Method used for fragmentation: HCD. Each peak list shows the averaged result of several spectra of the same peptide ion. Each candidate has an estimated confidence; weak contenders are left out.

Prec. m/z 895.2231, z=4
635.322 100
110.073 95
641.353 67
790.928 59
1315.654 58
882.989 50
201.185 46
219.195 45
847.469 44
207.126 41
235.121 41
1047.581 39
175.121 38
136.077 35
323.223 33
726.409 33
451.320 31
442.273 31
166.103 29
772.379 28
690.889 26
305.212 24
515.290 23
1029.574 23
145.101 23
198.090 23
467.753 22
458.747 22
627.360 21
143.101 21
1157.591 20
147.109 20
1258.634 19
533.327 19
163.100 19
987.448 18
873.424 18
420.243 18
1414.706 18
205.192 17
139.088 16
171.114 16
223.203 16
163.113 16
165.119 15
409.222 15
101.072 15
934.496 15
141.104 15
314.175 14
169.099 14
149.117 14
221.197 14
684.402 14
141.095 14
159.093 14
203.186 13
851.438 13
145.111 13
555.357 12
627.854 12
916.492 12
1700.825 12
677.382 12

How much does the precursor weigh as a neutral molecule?
3576.863 Da, which is the difference m/z − 1.00728 multiplied by 4.

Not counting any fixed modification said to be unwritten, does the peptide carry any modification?
Yes, it is modified: an iTRAQ 8-plex tag on the N-terminus.

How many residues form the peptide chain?
Length: 31 residues.

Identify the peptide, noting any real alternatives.
1. (+304.21)-HIEYSLPHVAELALGGTAVGTGLNTHPEYAR	99%

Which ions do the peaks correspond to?
imm(H) 110.073 | imm(Y) 136.077 | internal VA 171.114 | y1 175.121 | internal PH-CO 207.126 | internal PH 235.121 | tag ion 305.212 | internal AEL 314.175 | y3 409.222 | b1 442.273 | b5-H2O++ 458.747 | b5++ 467.753 | b6-H2O++ 515.290 | b2 555.357 | y5 635.322 | b8++ 641.353 | b3 684.402 | b9++ 690.889 | b10++ 726.409 | y6 772.379 | b11++ 790.928 | b4 847.469 | y7 873.424 | b13++ 882.989 | b5-H2O 916.492 | b5 934.496 | y8 987.448 | b6-H2O 1029.574 | b6 1047.581 | y10 1157.591 | y11 1258.634 | y12 1315.654 | y13 1414.706 | y17 1700.825

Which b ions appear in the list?
b1, b2, b3, b4, b5, b6, b8, b9, b10, b11 and b13.

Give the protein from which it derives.
Fumarate hydratase class II (fumC, P05042), residues 214 to 244.

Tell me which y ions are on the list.
y1, y3, y5, y6, y7, y8, y10, y11, y12, y13 and y17.

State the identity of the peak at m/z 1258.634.
What appears at m/z 1258.634 is y11, namely the last 11 residues (TGLNTHPEYAR), charge 1+.